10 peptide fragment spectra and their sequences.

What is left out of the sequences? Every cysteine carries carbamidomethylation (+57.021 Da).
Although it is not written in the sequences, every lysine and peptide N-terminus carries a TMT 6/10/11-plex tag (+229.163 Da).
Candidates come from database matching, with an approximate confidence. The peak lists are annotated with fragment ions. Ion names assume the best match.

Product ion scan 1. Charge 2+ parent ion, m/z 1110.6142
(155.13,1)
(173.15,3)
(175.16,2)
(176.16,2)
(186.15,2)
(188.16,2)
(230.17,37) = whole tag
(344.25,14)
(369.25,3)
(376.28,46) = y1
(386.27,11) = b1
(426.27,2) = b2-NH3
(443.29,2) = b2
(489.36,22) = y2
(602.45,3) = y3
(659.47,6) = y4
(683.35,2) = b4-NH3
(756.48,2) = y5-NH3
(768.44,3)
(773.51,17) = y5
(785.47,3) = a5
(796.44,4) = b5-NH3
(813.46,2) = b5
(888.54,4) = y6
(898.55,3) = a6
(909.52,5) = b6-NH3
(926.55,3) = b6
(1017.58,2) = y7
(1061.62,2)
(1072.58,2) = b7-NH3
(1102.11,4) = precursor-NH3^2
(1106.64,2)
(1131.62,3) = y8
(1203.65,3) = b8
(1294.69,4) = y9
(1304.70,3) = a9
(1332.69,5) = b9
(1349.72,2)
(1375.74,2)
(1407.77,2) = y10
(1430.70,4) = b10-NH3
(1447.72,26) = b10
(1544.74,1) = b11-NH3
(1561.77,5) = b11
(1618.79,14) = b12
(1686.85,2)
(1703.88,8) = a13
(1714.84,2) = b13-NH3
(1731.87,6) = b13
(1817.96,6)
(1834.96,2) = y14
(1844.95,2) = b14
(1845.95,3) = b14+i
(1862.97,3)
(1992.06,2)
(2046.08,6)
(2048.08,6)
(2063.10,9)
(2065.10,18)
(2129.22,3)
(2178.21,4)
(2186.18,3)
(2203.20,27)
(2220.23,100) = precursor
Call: RGPCIIYNEDNGIIK
Probability: 99%
Other contenders: -
Mods: only the fixed ones; Formula: C92[13C]8H164N24[15N]2O28S; Precursor error: +0.0 ppm

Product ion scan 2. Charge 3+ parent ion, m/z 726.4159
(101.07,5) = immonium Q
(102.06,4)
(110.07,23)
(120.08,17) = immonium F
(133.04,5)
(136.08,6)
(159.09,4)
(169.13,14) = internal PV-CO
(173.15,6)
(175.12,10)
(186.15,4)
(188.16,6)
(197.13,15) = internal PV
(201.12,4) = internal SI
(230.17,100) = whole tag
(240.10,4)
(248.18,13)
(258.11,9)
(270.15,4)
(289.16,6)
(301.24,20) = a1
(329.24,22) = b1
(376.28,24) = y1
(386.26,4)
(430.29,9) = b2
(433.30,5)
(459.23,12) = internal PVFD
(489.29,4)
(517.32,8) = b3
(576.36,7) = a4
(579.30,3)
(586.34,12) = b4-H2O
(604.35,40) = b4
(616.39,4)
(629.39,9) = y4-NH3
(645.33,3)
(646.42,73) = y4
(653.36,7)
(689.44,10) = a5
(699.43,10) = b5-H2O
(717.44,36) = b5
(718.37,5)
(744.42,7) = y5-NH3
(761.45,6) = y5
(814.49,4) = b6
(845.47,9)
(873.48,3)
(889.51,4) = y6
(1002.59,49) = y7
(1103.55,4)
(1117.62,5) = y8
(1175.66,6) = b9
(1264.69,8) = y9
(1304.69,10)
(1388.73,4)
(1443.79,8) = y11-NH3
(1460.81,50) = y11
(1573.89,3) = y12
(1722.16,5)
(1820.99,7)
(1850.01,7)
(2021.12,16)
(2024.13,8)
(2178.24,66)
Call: VTSSIPVFDLQDGGRK
Probability: 98%
Other contenders: -
Mods: only the fixed ones; Formula: C91[13C]8H163N23[15N]2O29; Precursor error: +0.0 ppm

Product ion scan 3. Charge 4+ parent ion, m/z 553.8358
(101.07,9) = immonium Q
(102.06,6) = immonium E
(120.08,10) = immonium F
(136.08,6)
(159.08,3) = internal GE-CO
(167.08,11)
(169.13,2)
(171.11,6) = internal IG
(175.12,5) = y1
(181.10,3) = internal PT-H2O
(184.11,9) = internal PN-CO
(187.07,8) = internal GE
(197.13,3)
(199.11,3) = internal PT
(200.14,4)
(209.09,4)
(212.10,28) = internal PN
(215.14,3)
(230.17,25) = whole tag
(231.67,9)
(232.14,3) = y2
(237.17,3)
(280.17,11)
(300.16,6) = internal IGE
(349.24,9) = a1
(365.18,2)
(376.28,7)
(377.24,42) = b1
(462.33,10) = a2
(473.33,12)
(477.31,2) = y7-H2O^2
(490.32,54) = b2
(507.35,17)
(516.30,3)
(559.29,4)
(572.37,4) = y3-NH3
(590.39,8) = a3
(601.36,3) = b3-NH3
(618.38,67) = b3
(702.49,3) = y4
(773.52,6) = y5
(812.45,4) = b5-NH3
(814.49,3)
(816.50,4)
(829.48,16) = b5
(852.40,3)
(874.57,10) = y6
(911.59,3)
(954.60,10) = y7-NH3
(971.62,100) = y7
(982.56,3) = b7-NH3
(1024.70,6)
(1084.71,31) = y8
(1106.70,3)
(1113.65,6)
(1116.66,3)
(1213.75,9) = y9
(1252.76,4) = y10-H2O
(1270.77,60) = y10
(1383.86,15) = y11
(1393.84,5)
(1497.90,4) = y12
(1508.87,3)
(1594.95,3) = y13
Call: FIQPNIGELPTALKGR
Probability: 99%
Other contenders: -
Mods: only the fixed ones; Formula: C96[13C]8H172N24[15N]2O26; Precursor error: -0.2 ppm

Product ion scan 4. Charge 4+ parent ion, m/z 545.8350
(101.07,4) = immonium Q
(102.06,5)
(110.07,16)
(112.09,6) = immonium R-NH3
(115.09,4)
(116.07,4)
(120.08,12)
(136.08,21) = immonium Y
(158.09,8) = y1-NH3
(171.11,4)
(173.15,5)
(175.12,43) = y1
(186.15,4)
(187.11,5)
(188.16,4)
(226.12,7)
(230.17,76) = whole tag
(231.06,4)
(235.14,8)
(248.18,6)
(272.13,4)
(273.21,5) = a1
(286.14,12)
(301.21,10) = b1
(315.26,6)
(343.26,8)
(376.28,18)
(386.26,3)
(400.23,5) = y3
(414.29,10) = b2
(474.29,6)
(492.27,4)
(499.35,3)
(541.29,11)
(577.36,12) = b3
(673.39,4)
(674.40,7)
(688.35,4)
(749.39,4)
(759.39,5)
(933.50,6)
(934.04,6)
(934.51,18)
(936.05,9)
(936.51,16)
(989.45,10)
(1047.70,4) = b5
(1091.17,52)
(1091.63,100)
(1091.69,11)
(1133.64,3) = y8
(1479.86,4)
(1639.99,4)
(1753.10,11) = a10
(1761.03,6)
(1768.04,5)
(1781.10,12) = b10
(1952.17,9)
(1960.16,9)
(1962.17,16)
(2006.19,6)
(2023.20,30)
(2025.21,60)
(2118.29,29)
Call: ALYIKSTMGKPQR
Probability: 99%
Other contenders: -
Mods: only the fixed ones; Formula: C90[13C]12H173N22[15N]3O24S; Precursor error: -0.5 ppm

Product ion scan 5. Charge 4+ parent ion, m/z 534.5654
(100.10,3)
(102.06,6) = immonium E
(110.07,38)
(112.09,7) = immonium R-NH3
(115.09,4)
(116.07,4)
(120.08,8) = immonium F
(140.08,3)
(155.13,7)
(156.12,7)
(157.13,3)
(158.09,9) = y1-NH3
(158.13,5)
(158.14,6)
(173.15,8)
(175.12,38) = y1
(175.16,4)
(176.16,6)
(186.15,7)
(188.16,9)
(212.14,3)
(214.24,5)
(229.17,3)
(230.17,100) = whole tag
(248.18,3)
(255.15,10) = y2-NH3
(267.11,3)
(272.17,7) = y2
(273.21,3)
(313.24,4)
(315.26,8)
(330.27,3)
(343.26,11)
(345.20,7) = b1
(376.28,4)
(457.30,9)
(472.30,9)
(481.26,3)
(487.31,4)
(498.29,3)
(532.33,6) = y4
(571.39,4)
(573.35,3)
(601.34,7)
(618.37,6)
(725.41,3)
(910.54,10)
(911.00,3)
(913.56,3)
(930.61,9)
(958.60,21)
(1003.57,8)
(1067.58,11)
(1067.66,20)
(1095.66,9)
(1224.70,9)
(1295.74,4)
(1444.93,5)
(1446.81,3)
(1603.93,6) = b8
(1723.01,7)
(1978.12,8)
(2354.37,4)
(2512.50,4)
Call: DATEKNKEFLPR
Probability: 90%
Other contenders: -
Mods: only the fixed ones; Formula: C87[13C]12H162N21[15N]3O27; Precursor error: -1.4 ppm

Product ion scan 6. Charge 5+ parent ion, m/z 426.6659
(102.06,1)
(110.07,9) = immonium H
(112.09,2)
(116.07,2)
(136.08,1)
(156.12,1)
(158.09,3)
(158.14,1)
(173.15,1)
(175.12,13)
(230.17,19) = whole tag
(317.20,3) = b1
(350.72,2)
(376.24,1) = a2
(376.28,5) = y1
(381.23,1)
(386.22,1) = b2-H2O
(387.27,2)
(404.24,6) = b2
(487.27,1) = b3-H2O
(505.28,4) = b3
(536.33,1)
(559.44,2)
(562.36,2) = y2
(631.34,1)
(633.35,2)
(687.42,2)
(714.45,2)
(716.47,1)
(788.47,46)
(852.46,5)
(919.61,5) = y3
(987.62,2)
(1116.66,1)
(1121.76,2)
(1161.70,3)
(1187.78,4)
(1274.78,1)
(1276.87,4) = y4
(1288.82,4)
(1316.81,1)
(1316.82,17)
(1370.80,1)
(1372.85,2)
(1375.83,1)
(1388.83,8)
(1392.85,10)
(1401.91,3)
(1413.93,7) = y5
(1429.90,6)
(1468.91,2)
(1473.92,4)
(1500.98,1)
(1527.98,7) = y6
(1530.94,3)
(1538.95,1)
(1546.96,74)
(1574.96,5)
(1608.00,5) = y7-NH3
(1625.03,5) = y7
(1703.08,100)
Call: SSTPNHKKWK
Probability: 99%
Other contenders: -
Mods: only the fixed ones; Formula: C86[13C]16H165N21[15N]4O23; Precursor error: +0.1 ppm

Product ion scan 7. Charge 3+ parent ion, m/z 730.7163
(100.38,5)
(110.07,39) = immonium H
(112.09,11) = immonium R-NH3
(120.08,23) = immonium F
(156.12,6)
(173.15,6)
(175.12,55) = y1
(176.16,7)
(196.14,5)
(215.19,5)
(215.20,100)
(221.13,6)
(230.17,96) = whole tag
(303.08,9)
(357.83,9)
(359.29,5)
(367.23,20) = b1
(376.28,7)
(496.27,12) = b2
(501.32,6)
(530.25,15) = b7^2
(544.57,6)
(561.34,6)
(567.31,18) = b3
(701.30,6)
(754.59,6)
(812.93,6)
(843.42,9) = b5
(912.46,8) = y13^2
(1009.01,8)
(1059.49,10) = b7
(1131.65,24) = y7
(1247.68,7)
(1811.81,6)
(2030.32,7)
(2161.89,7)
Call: HEAFETDFTVHKDR
Probability: 90%
Other contenders: -
Mods: only the fixed ones; Formula: C92[13C]8H150N24[15N]2O29; Precursor error: -0.0 ppm

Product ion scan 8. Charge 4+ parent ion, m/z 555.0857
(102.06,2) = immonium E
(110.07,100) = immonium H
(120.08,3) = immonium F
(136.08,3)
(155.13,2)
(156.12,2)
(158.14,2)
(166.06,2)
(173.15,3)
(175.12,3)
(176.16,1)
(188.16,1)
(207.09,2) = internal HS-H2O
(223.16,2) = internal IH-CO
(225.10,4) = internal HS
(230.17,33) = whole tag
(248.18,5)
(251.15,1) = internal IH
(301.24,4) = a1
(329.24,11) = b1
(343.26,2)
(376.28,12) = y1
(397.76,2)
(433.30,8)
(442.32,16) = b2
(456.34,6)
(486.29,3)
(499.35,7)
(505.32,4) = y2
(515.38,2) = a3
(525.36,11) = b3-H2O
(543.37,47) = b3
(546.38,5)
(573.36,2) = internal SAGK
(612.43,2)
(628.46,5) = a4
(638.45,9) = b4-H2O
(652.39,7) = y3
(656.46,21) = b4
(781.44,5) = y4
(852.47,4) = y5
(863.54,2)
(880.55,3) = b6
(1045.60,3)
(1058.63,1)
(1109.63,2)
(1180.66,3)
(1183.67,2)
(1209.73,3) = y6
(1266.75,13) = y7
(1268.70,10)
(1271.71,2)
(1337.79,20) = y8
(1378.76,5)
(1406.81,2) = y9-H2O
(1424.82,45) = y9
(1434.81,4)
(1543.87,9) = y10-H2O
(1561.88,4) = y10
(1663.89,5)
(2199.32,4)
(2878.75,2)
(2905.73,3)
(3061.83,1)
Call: VLTIHSAGKAEFEK
Probability: 99%
Other contenders: -
Mods: only the fixed ones; Formula: C93[13C]12H172N21[15N]3O27; Precursor error: -0.0 ppm

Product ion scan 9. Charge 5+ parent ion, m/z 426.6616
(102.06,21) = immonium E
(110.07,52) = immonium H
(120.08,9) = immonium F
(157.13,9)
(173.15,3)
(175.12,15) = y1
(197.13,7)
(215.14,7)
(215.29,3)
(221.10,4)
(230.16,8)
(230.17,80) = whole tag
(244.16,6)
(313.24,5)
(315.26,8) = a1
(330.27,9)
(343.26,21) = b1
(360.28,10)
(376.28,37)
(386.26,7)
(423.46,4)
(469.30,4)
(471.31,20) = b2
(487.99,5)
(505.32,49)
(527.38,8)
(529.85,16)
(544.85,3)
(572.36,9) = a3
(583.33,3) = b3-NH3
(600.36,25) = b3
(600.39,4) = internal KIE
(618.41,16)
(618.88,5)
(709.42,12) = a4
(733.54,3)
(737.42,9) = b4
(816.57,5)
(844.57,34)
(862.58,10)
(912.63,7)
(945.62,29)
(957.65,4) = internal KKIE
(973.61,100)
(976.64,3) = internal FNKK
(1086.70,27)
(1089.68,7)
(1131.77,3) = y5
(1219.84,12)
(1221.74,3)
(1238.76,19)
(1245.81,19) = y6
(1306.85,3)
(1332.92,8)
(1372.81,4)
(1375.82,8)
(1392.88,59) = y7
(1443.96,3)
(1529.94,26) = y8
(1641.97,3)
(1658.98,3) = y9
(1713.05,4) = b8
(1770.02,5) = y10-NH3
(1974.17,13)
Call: IQEHFNKKIER
Probability: 99%
Other contenders: -
Mods: only the fixed ones; Formula: C88[13C]12H164N23[15N]3O24; Precursor error: -0.4 ppm

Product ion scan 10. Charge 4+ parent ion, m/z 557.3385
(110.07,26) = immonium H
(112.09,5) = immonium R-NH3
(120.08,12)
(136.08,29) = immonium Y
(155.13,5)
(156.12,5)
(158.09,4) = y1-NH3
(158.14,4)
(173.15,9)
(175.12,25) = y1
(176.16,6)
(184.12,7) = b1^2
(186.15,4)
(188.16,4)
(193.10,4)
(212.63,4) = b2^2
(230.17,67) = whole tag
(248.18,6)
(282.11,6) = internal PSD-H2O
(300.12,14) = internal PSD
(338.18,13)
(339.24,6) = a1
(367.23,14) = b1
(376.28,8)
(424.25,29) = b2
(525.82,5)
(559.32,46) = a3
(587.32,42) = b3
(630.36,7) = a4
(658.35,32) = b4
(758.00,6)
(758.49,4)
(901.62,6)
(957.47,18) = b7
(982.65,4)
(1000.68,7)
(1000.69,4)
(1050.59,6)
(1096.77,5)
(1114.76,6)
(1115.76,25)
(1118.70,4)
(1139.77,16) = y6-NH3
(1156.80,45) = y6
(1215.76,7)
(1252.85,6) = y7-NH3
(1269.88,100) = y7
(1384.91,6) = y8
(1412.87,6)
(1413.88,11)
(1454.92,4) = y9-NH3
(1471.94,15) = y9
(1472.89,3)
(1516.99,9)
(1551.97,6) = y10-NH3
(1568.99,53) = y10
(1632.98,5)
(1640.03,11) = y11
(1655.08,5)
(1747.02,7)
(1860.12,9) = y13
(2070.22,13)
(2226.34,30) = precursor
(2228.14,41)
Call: HGYAPSDLPVKAKR
Probability: 99%
Other contenders: -
Mods: only the fixed ones; Formula: C93[13C]12H171N24[15N]3O25; Precursor error: -0.2 ppm

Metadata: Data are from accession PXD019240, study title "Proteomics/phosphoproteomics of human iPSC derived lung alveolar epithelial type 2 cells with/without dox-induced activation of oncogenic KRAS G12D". Sample origin: Homo sapiens. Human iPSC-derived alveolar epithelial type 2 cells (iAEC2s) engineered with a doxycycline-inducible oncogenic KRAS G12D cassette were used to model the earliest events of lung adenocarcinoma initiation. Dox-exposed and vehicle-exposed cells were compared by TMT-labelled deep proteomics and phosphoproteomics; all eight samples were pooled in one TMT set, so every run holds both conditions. The protease here was trypsin. Instrument | Q Exactive HF-X. Fragment m/z values are singly charged equivalents where a charge could be assigned, and as recorded otherwise.